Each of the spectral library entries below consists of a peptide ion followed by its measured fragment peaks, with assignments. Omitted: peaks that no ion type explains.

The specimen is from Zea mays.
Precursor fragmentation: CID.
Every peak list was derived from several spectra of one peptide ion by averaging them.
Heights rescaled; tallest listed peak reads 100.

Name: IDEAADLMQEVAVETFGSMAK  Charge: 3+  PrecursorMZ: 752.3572
316.107;8 "int DEA", 358.154;13 "b3",
389.143;8 "int MQE", 429.189;10 "b4",
436.214;10 "y4", 493.236;28 "y5",
500.227;18 "b5", 597.241;11 "b6-H2O",
615.253;47 "b6", 640.302;41 "y6",
700.342;10 "a7", 710.323;9 "b7-H2O",
728.335;53 "b7", 741.348;70 "y7",
852.383;13 "y8-H2O", 859.377;30 "b8",
870.391;100 "y8", 969.458;75 "y9",
987.431;27 "b9", 1022.482;6 "y10-H2O",
1040.494;81 "y10", 1116.474;36 "b10",
1139.561;19 "y11", 1215.542;8 "b11",
1268.609;8 "y12", 1286.582;9 "b12"
Posterior probability: 99%